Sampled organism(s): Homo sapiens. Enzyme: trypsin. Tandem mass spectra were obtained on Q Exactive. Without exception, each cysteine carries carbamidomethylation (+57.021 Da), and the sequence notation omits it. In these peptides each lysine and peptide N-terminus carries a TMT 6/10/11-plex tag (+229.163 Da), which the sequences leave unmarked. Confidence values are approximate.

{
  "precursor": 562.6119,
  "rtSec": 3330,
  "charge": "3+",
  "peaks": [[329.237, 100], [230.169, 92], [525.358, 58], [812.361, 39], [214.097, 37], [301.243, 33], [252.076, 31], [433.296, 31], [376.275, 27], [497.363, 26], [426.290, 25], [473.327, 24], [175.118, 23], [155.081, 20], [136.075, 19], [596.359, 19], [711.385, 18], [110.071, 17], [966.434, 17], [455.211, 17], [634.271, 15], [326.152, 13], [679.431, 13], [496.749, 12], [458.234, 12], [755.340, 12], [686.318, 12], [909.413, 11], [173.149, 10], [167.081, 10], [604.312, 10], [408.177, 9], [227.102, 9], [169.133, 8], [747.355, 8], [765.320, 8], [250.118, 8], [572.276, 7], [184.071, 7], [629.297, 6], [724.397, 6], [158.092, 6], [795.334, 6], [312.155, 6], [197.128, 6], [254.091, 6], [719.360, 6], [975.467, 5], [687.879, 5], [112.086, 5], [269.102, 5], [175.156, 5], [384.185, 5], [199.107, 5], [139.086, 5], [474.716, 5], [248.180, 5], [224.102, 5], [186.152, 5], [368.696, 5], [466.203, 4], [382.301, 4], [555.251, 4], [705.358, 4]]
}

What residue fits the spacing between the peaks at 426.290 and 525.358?
The match is valine (V): gap 99.068, residue mass 99.068.

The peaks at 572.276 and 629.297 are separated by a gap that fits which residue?
A gap of 57.021 fits glycine (G), residue mass 57.021.

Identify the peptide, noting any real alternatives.
VPVPGPGS[Phospho]GGNGPER 99%

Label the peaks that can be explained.
112.09 = imm. R-NH3; 155.08 = PG internal; 158.09 = y1-NH3; 169.13 = PV-CO internal; 175.12 = y1; 197.13 = PV internal; 199.11 = PE-CO internal; 227.10 = PE internal; 230.17 = cleaved tag; 301.24 = a1; 329.24 = b1; 384.19 = y3-NH3; 426.29 = b2; 455.21 = y10-H3PO4²⁺; 458.23 = y4; 497.36 = a3; 525.36 = b3; 555.25 = y5-NH3; 572.28 = y5; 629.30 = y6; 679.43 = b5; 686.32 = y7; 755.34 = y8-H3PO4; 812.36 = y9-H3PO4; 909.41 = y10-H3PO4; 966.43 = y11-H3PO4

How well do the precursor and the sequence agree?
The calculated value is m/z 562.6118, and the resulting error is +0.1 ppm.

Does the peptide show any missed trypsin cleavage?
None.